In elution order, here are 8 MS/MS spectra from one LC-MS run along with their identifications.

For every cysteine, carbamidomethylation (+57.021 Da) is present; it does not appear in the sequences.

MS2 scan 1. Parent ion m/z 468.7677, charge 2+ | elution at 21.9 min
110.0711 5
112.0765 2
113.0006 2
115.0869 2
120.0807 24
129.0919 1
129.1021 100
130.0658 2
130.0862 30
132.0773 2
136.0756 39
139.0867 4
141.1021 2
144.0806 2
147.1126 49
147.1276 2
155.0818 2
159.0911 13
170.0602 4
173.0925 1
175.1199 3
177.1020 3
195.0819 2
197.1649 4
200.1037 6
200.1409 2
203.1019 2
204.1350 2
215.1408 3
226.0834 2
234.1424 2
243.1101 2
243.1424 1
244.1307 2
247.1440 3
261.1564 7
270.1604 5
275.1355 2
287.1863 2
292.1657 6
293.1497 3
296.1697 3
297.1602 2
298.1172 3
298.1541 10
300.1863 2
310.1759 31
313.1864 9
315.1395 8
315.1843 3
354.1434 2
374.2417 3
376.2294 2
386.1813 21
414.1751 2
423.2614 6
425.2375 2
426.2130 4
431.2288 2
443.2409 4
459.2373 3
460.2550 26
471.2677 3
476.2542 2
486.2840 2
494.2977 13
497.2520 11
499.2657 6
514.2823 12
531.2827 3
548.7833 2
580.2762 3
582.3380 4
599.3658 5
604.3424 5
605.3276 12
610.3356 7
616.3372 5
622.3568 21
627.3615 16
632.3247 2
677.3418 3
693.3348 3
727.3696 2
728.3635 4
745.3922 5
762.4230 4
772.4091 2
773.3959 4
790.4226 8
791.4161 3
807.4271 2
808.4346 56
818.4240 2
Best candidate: KWQAIYK
Estimated confidence: firm, 99%
Alternative assignments: none in contention
Modifications: none
Calculated mass: 935.5229 Da
Source protein: Calpain small subunit 1 (Capns1, O88456)
Protein positions: 173-179
Fragment matches: y1-H2O = 129.1021 | y6 = 808.4346 | y1 = 147.1126 | immonium Y = 136.0756 | y2 = 310.1759 | y1-NH3 = 130.0862 | parent-NH3^2+ = 460.2550 | y5 = 622.3568 | internal-WQA = 386.1813 | b5 = 627.3615 | y4 = 494.2977 | immonium W = 159.0911 | b4 = 514.2823 | y5-NH3 = 605.3276 | b4-NH3 = 497.2520 | b2-NH3 = 298.1541 | internal-QAI = 313.1864 | b6 = 790.4226 | b5-NH3 = 610.3356 | y3 = 423.2614 | internal-WQAI = 499.2657 | y2-H2O = 292.1657 | internal-QA = 200.1037 | a5 = 599.3658 | b3-NH3 = 426.2130 | b6-NH3 = 773.3959 | b3 = 443.2409 | b2 = 315.1843 | y6-NH3 = 791.4161 | y2-NH3 = 293.1497 | internal-QAIY = 476.2542 | b6-H2O = 772.4091 | a2 = 287.1863 | a4 = 486.2840

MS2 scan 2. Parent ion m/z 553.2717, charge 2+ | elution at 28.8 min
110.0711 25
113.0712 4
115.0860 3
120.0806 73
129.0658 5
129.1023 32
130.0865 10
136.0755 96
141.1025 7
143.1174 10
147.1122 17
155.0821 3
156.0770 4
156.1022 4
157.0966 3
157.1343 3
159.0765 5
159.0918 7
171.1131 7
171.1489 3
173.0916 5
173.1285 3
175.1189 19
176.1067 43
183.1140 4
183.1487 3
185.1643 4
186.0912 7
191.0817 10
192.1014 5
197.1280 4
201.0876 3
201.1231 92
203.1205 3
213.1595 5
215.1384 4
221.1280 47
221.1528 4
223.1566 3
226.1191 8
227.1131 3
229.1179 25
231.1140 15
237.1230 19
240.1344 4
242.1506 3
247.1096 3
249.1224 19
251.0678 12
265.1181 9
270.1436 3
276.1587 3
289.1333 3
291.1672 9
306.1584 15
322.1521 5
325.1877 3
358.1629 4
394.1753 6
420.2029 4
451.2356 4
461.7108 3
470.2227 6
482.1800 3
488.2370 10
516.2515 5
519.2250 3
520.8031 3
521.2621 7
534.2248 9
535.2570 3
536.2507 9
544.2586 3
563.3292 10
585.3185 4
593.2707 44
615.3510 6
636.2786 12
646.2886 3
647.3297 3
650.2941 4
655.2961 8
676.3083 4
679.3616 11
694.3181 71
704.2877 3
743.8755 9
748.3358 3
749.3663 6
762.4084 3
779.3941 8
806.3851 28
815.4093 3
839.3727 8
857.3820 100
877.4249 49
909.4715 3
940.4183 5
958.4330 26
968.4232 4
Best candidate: DIAGLDTEGSK
Estimated confidence: firm, 99%
Alternative assignments: none in contention
Modifications: none
Calculated mass: 1104.5299 Da
Source protein: C-Jun-amino-terminal kinase-interacting protein 4 (Spag9, Q58A65)
Protein positions: 715-725
Fragment matches: a2 = 201.1231 | y9 = 877.4249 | y1-H2O = 129.1023 | y8 = 806.3851 | b2 = 229.1179 | y1 = 147.1122 | y6 = 636.2786 | y1-NH3 = 130.0865 | y3 = 291.1672 | y5 = 521.2621 | y7 = 749.3663 | y4 = 420.2029 | parent-H2O^2+ = 544.2586 | internal-IAG = 242.1506

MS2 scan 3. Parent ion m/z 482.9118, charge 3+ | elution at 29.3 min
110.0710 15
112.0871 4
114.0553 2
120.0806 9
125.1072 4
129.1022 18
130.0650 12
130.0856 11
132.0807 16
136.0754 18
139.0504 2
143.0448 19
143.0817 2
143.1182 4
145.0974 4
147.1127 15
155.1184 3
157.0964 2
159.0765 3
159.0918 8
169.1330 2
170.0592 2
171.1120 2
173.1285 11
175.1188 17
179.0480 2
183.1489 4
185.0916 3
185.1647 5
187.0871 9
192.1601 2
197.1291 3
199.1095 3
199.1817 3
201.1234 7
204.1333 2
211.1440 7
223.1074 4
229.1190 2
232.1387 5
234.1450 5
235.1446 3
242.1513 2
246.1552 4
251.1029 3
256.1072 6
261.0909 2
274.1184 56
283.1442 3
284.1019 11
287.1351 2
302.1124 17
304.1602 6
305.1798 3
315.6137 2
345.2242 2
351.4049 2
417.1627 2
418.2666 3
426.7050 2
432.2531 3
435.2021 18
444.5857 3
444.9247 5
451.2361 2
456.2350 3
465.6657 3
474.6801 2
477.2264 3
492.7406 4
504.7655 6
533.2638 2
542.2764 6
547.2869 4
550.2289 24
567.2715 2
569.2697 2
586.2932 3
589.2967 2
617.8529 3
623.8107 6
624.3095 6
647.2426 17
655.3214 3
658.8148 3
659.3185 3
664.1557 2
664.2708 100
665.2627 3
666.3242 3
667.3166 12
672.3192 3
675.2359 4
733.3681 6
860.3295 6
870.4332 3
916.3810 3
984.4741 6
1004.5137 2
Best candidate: LSYVNHAEDLASK
Estimated confidence: firm, 99%
Alternative assignments: none in contention
Modifications: none
Calculated mass: 1445.7151 Da
Fragment matches: y1-H2O = 129.1022 | immonium Y = 136.0754 | y1 = 147.1127 | immonium H = 110.0710 | y12^2+ = 667.3166 | a2 = 173.1285 | y1-NH3 = 130.0856 | b2 = 201.1234 | y11^2+ isotope = 624.3095 | y11^2+ = 623.8107 | y9 = 984.4741 | y7 = 733.3681 | y10^2+ = 542.2764 | y2 = 234.1450 | y9^2+ = 492.7406 | y8 = 870.4332 | y12-NH3^2+ isotope = 659.3185 | y12-NH3^2+ = 658.8148 | y3 = 305.1798 | y4 = 418.2666 | y10-H2O^2+ = 533.2638

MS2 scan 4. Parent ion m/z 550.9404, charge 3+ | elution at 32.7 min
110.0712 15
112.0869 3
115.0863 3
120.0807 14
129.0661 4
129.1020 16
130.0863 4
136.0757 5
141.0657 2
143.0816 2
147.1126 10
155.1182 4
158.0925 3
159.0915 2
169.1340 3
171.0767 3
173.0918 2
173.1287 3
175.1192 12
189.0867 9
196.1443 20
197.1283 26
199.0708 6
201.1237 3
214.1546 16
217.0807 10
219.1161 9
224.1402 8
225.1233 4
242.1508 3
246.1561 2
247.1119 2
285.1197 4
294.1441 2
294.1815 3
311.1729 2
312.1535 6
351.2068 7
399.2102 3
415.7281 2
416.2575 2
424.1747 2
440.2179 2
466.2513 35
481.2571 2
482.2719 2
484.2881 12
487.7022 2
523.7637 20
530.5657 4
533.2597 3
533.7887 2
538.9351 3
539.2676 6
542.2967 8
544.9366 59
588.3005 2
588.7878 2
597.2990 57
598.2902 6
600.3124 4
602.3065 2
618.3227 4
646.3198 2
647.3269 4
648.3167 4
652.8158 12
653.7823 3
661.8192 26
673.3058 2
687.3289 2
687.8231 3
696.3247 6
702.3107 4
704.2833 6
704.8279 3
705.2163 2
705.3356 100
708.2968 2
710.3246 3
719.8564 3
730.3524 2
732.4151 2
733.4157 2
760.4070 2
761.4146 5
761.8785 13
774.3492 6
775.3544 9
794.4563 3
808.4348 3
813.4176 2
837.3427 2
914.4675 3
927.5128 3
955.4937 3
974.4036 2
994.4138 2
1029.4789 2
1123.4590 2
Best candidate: QLSEFDTEREQLR
Estimated confidence: firm, 99%
Alternative assignments: none in contention
Modifications: none
Calculated mass: 1649.8009 Da
Fragment matches: y11^2+ = 705.3356 | parent-H2O^3+ = 544.9366 | y9^2+ = 597.2990 | y7^2+ = 466.2513 | y10^2+ = 661.8192 | y8^2+ = 523.7637 | a2 = 214.1546 | immonium F = 120.0807 | y12^2+ = 761.8785 | y1 = 175.1192 | y10-H2O^2+ = 652.8158 | internal-SE = 217.0807 | internal-SE-CO = 189.0867 | b2-H2O = 224.1402 | y5^2+ = 351.2068 | y11-H2O^2+ = 696.3247 | b3-NH3 = 312.1535 | internal-SE-H2O = 199.0708 | b2-NH3 = 225.1233 | b6-H2O = 702.3107 | y7-NH3 = 914.4675 | y1-NH3 = 158.0925 | internal-LS = 201.1237 | b2 = 242.1508 | internal-LS-CO = 173.1287 | immonium R-NH3 = 112.0869 | y6-NH3 = 813.4176 | y6^2+ = 415.7281 | b11-H2O^2+ = 673.3058 | y9-H2O^2+ = 588.3005 | b3-H2O = 311.1729 | b4-H2O = 440.2179 | y9-NH3^2+ = 588.7878 | y3 = 416.2575

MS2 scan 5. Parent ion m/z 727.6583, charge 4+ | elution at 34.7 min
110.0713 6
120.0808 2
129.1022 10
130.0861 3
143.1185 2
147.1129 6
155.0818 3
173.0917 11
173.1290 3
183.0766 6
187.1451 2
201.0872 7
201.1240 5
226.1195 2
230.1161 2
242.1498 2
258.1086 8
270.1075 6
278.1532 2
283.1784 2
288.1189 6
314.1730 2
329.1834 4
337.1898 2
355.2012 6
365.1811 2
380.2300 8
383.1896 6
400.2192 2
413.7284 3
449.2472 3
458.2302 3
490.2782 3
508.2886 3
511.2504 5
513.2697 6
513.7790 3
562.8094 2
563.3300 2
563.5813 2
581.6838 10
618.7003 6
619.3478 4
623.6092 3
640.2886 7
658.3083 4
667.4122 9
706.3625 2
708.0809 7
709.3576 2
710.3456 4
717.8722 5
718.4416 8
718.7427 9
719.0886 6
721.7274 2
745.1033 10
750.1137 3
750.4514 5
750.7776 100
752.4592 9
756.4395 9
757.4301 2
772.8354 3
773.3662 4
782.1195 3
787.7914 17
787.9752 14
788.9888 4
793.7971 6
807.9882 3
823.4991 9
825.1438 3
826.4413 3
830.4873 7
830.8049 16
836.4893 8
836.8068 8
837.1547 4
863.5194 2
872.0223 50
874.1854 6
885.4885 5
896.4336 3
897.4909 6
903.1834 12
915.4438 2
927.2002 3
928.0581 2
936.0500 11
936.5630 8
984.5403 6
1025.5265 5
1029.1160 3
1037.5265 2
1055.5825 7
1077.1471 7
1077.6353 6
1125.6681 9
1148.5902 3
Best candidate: EASLQEPPGKQPAAGLPGRPVSRVPQLK
Estimated confidence: good, 90%
Alternative assignments: none in contention
Modifications: none
Calculated mass: 2906.6090 Da
Source protein: Microtubule-associated protein tau (Mapt, P10637)
Protein positions: 323-350
Fragment matches: y22^3+ = 750.7776 | y17^2+ = 872.0223 | y15^2+ = 787.9752 | y26^3+ = 903.1834 | a2 = 173.0917 | y18^2+ = 936.0500 | y17^3+ = 581.6838 | y1-H2O = 129.1022 | y12^2+ = 667.4122 | y22^2+ = 1125.6681 | y16^2+ = 823.4991 | y14^2+ = 752.4592 | internal-QE = 258.1086 | internal-PPGK = 380.2300 | y24^3+ = 836.4893 | b2 = 201.0872 | y21^2+ = 1077.1471 | b6-H2O = 640.2886 | y25^3+ = 874.1854 | y23^3+ = 793.7971 | b3-H2O = 270.1075 | b2-H2O = 183.0766 | b3 = 288.1189 | b4-H2O = 383.1896 | y1 = 147.1129 | internal-SL = 201.1240 | b5-H2O = 511.2504 | internal-SLQ = 329.1834 | b6 = 658.3083 | internal-SL-CO = 173.1290 | internal-PG = 155.0818 | internal-PPGKQ = 508.2886 | y1-NH3 = 130.0861 | internal-PGK = 283.1784 | internal-QP = 226.1195 | internal-ASLQ = 400.2192 | y17-NH3^2+ = 863.5194 | internal-LQ = 242.1498 | b10 = 1037.5265

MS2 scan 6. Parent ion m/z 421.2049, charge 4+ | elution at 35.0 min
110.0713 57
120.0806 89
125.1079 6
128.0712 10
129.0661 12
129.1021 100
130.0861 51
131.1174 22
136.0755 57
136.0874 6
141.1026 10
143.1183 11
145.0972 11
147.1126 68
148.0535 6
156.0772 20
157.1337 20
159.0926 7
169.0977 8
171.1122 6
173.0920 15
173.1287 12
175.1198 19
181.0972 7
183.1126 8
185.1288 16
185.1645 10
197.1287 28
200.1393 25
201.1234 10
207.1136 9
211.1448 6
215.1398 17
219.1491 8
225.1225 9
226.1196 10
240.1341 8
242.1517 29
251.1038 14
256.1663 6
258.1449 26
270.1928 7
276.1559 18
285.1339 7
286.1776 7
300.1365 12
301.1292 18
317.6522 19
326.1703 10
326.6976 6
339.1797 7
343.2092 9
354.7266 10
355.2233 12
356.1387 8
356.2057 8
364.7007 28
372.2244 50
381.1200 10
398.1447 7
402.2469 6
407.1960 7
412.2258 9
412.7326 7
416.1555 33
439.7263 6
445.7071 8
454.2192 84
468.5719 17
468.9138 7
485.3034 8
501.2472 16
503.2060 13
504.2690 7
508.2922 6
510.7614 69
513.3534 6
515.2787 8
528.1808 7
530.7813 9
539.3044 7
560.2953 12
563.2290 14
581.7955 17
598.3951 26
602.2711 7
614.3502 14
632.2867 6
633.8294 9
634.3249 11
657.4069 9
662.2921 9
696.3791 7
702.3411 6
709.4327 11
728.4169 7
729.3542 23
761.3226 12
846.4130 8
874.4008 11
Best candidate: DYHFVISREQMEK
Estimated confidence: firm, 99%
Alternative assignments: none in contention
Modifications: none
Calculated mass: 1680.7930 Da
Fragment matches: y1-H2O = 129.1021 | immonium F = 120.0806 | y7^2+ = 454.2192 | y8^2+ = 510.7614 | y1 = 147.1126 | immonium H = 110.0713 | immonium Y = 136.0755 | y1-NH3 = 130.0861 | b3 = 416.1555 | y2-H2O = 258.1449 | y2 = 276.1559 | y11^3+ = 468.5719 | b8-NH3^2+ = 501.2472 | a2 = 251.1038 | b4 = 563.2290 | y9^2+ = 560.2953 | b5 = 662.2921 | y10^2+ = 633.8294 | y7-NH3^2+ = 445.7071 | b3-H2O = 398.1447 | y3 = 407.1960

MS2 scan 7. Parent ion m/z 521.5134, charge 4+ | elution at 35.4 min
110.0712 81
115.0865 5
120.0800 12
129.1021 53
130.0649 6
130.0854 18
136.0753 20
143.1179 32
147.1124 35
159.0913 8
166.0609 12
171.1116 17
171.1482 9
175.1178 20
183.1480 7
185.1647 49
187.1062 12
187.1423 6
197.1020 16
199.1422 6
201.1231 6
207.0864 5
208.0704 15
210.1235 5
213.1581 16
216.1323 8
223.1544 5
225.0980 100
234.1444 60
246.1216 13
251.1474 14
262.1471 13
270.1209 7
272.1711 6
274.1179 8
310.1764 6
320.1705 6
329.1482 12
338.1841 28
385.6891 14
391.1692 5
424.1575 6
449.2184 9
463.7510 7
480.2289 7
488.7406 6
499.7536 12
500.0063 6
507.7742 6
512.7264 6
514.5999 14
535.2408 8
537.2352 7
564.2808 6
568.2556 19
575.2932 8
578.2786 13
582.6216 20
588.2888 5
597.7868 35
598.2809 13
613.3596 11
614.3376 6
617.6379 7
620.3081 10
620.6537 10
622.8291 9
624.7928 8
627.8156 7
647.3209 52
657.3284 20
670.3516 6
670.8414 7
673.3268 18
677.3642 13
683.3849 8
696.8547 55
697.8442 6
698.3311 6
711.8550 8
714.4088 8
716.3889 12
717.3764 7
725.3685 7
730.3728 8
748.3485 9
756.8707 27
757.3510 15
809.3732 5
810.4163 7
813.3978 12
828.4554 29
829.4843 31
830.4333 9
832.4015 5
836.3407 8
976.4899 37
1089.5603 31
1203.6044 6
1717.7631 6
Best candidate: SHLPYRFLPSDLHNGDSK
Estimated confidence: good, 90%
Alternative assignments: none in contention
Modifications: none
Calculated mass: 2082.0283 Da
Fragment matches: b2 = 225.0980 | immonium H = 110.0712 | y2 = 234.1444 | y1-H2O = 129.1021 | y1 = 147.1124 | b3 = 338.1841 | y15^3+ = 582.6216 | b11^2+ = 657.3284 | immonium Y = 136.0753 | y1-NH3 = 130.0854 | a2 = 197.1020 | y7^2+ = 385.6891 | b5 = 598.2809 | y17^4+ = 499.7536 | y6^2+ = 329.1482 | immonium F = 120.0800 | y16^3+ = 620.3081 | b14-H2O^2+ = 830.4333 | y10^2+ = 535.2408 | y2-H2O = 216.1323 | b8^2+ = 507.7742 | y17^4+ isotope = 500.0063 | b3-H2O = 320.1705 | b2-H2O = 207.0864

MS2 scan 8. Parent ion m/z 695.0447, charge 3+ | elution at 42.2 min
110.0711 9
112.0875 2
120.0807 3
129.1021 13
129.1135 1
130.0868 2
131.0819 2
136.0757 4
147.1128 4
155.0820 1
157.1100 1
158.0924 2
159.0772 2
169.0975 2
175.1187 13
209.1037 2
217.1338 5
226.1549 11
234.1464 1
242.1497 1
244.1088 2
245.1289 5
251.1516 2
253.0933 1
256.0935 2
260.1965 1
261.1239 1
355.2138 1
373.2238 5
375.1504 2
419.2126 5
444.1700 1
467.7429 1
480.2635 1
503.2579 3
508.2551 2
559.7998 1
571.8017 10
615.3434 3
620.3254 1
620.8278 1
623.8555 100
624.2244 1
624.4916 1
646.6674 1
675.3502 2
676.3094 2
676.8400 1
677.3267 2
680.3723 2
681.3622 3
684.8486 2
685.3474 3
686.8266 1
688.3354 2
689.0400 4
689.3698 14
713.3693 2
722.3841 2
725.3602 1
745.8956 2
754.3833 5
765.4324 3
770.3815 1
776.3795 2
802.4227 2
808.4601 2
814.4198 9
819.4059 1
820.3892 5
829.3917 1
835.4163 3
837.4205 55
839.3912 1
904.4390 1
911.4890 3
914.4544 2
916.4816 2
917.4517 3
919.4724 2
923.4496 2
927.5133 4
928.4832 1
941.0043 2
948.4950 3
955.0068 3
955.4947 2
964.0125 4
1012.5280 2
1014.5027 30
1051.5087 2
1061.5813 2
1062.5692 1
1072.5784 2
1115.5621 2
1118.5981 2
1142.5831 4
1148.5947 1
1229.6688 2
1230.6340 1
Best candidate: RVSHIEDPALIRWTYAR
Estimated confidence: firm, 99%
Alternative assignments: none in contention
Modifications: none
Calculated mass: 2082.1123 Da
Source protein: NADH dehydrogenase [ubiquinone] 1 beta subcomplex subunit 4 (Ndufb4, Q9CQC7)
Protein positions: 56-72
Fragment matches: y10^2+ = 623.8555 | b7 = 837.4205 | parent-NH3^3+ = 689.3698 | y1 = 175.1187 | immonium H = 110.0711 | b7-NH3 = 820.3892 | b7^2+ = 419.2126 | immonium Y = 136.0757 | y16^2+ = 964.0125 | parent-H2O^3+ = 689.0400 | y6-NH3 = 835.4163 | b2-NH3^2+ = 120.0807 | y10-NH3^2+ = 615.3434 | b16^2+ = 955.0068 | y7-NH3 = 948.4950 | b9^2+ = 503.2579 | y11^2+ = 681.3622 | b8-NH3 = 917.4517 | b6 = 722.3841 | b15^2+ = 919.4724 | y16-NH3^2+ = 955.4947 | y13^2+ = 802.4227 | y10-NH3 = 1229.6688 | internal-PA = 169.0975 | internal-HI = 251.1516 | y1-NH3 = 158.0924 | y8-NH3 = 1061.5813 | y12^2+ = 745.8956 | immonium R-NH3 = 112.0875 | b10 = 1118.5981 | y1-H2O = 157.1100 | b4 = 480.2635 | b8^2+ = 467.7429 | a1 = 129.1135 | b7-H2O = 819.4059 | b10^2+ = 559.7998

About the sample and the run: Organisms in this study: Homo sapiens and Mus musculus. Sample details: strain: C57BL/6; material: cerebellum; genotype: Sacs knockout; extract: whole tissue lysate (8 M urea); method: Orbitrap Exploris 480. Proteolysis was carried out with trypsin. These are HCD spectra.